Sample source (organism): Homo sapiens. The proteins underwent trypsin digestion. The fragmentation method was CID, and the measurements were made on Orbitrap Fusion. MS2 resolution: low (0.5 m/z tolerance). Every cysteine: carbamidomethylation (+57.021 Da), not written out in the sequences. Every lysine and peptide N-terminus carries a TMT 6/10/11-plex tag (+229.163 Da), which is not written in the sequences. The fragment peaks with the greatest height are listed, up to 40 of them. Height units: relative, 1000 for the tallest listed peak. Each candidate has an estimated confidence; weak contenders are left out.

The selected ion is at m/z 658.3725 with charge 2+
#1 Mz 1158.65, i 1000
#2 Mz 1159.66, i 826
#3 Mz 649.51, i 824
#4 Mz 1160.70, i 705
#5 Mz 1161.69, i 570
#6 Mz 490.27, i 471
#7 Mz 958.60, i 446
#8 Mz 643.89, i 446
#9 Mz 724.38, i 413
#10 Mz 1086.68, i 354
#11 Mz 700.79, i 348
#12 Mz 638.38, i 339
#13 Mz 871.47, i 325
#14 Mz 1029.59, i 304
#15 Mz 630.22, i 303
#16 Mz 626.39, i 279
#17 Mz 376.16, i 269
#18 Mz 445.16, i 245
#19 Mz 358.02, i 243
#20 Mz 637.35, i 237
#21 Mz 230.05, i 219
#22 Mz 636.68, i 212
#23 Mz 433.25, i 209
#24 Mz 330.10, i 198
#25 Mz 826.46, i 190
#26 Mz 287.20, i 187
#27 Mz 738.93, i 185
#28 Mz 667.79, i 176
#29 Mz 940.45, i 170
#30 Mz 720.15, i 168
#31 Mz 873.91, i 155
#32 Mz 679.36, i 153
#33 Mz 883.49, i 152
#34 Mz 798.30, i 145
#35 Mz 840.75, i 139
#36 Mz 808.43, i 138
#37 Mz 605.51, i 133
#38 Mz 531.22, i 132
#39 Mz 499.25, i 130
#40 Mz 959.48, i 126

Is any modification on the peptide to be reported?
Nope.

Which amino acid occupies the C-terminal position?
Lysine (K).

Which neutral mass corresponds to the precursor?
1314.730 Da, found by subtracting 1.00728 from the m/z and multiplying the difference by 2.

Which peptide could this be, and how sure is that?
GASFSFGGK (99%)

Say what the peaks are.
649.51 → precursor-H2O++
490.27 → y3
958.60 → y7
724.38 → y5
871.47 → y6
1029.59 → y8
376.16 → y1
445.16 → b3
358.02 → b2
637.35 → y4
433.25 → y2
330.10 → a2
826.46 → b6
287.20 → b1
940.45 → b8
679.36 → b5
883.49 → b7
808.43 → b6-H2O
959.48 → y7 iso1